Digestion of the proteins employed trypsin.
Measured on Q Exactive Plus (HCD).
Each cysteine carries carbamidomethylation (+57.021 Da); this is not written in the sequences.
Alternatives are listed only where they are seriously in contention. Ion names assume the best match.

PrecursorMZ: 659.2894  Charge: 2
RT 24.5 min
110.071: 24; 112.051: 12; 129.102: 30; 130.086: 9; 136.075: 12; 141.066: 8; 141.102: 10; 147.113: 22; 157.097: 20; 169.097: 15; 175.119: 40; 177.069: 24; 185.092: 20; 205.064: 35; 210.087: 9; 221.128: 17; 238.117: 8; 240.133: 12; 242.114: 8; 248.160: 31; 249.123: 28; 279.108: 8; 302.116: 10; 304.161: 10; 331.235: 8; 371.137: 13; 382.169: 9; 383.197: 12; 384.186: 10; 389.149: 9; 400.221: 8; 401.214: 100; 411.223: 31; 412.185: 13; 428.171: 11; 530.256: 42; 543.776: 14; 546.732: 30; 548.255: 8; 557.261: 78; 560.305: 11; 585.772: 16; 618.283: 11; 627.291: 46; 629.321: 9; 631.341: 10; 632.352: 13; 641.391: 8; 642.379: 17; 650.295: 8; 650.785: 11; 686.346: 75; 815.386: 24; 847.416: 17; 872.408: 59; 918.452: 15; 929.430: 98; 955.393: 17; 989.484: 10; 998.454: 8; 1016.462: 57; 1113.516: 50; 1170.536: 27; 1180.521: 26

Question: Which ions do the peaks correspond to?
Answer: [(129.10, "internal GV-CO"), (141.07, "b(2)-CH4SO"), (157.10, "internal GV"), (175.12, "y(1)"), (177.07, "a(2)"), (185.09, "internal PS"), (205.06, "b(2)"), (238.12, "b(3)-CH4SO"), (242.11, "internal GPS"), (302.12, "b(3)"), (304.16, "y(2)"), (371.14, "b(4)-H2O"), (382.17, "b(5)-CH4SO"), (384.19, "y(3)-NH3"), (389.15, "b(4)"), (401.21, "y(3)"), (530.26, "y(4)"), (548.26, "y(11)-H2O++"), (557.26, "y(11)++"), (585.77, "y(12)++"), (627.29, "prec-CH4SO++"), (629.32, "y(5)"), (686.35, "y(6)"), (815.39, "y(7)"), (872.41, "y(8)"), (929.43, "y(9)"), (998.45, "y(10)-H2O"), (1016.46, "y(10)"), (1113.52, "y(11)"), (1170.54, "y(12)")]

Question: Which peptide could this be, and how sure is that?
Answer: M[+15.9949]GPSGGEGVEPER
Certainty: very strong

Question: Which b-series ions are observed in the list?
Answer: b2, b3 and b4.

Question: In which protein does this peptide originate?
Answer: LIM and SH3 domain protein 1 (Lasp1, Q61792), residues 131 to 143.

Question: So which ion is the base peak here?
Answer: The peak at m/z 401.214 is the ion y(3), which here means the last 3 residues (PER), charge 1+.